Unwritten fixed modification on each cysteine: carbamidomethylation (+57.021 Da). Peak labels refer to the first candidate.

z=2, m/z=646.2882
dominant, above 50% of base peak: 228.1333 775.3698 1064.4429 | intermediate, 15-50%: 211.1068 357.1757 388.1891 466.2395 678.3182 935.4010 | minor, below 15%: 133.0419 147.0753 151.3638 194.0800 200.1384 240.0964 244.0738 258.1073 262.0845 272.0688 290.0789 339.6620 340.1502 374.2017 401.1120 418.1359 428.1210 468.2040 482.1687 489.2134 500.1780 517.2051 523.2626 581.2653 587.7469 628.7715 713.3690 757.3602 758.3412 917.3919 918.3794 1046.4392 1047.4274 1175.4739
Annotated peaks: 466.2395 [y4] | 581.2653 [y5] | 678.3182 [y6] | 339.6620 [y6++] | 775.3698 [y7] | 388.1891 [y7++] | 935.4010 [y8] | 468.2040 [y8++] | 1064.4429 [y9] | 228.1333 [b2] | 357.1757 [b3] | 517.2051 [b4] | 757.3602 [y7-H2O] | 758.3412 [y7-NH3] | 917.3919 [y8-H2O] | 918.3794 [y8-NH3] | 1046.4392 [y9-H2O] | 1175.4739 [y10-NH3] | 587.7469 [y10-H2O++] | 211.1068 [b2-NH3] | 340.1502 [b3-NH3] | 500.1780 [b4-NH3] | 200.1384 [a2] | 489.2134 [a4] | 240.0964 [QE-H2O internal] | 258.1073 [QE internal] | 262.0845 [EC-CO internal] | 272.0688 [EC-H2O internal] | 290.0789 [EC internal] | 418.1359 [QEC internal] | 523.2626 [PPDGR internal] | 133.0419 [imm. C(cam)]
Assignment: VQECPPDGRSF
Confidence in the match: secure, 99%
Modified residues: only the fixed ones; Molecular formula: C54H82N16O19S; Error: -3.4 ppm; Share of listed intensity explained: 93%; Backbone bonds with an ion: 6 of 10; Protein: ADAMTS-like protein 2 (Adamtsl2, Q7TSK7); Location: 102-112; Species: Mus musculus; Precursor neutral mass: 1290.562 Da; Order taken from the database: V1-Q2, G8-F11

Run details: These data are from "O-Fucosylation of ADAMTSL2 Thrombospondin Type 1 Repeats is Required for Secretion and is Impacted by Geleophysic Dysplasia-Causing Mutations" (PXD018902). The sample originates from Mus musculus. Recorded for this sample: strain: HEK293T (expression host); material: purified recombinant ADAMTSL2-Myc-6xHis protein. The enzyme used for digestion was chymotrypsin. Instrument used: Q Exactive. Fragmentation used: HCD.